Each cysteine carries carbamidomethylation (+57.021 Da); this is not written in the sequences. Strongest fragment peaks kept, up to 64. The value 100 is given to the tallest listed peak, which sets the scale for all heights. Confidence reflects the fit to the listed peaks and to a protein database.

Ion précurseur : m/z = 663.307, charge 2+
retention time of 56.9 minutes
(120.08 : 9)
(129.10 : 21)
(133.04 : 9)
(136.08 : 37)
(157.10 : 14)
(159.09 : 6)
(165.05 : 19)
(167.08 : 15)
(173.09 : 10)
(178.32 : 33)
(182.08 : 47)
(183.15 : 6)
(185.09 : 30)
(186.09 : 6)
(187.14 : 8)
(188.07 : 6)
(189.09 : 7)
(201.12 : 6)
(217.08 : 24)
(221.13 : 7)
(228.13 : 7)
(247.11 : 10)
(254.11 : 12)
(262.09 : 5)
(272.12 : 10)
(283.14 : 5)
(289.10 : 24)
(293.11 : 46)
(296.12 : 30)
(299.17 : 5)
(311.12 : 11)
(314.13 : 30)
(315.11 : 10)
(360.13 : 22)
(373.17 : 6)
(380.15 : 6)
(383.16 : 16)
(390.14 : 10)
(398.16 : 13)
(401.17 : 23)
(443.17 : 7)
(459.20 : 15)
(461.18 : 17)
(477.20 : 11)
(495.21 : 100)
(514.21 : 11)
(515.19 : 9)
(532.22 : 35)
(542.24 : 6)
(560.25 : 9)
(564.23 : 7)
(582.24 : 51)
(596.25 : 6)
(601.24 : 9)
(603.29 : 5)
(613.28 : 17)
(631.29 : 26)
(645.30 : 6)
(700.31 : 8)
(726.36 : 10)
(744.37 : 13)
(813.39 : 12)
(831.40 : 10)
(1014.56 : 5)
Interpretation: ATCQAVLSPSEY (confidence 99%)
Chemical formula: C56H88N14O21S
Calculated mass: 1324.5969 Da
Backbone bonds with an ion: 9 of 11
Protein: IgGFc-binding protein (FCGBP, Q9Y6R7)
Protein's organism: Homo sapiens
Measured neutral mass: 1324.599 Da
Peak identities:
imm(C(cam)) 133.04
imm(Y) 136.08
int(SP-CO) 157.10
int(SP-H2O) 167.08
b2 173.09
y1 182.08
int(SP) 185.09
int(SE-CO) 189.09
int(LS) 201.12
int(SE) 217.08
int(SPS-H2O) 254.11
int(TC) 262.09
int(SPS) 272.12
int(CQ) 289.10
y2-H2O 293.11
int(PSE-H2O) 296.12
int(QAV) 299.17
y2 311.12
int(PSE) 314.13
b3-H2O 315.11
int(CQA) 360.13
y3-H2O 380.15
int(TCQ) 390.14
y3 398.16
int(SPSE) 401.17
b4-H2O 443.17
int(CQAV) 459.20
b4 461.18
y4-H2O 477.20
y4 495.21
b5-H2O 514.21
b5-NH3 515.19
b5 532.22
y5-H2O 564.23
y5 582.24
a6 603.29
b6-H2O 613.28
b6 631.29
b7-H2O 726.36
b7 744.37
b8-H2O 813.39
b8 831.40

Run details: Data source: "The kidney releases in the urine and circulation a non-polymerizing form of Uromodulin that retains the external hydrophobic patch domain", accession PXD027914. Taxon: Homo sapiens. Sample details: method: Orbitrap Fusion Lumos, chymotrypsin digest, EThcD. Digest: chymotrypsin. Fragmentation used: HCD.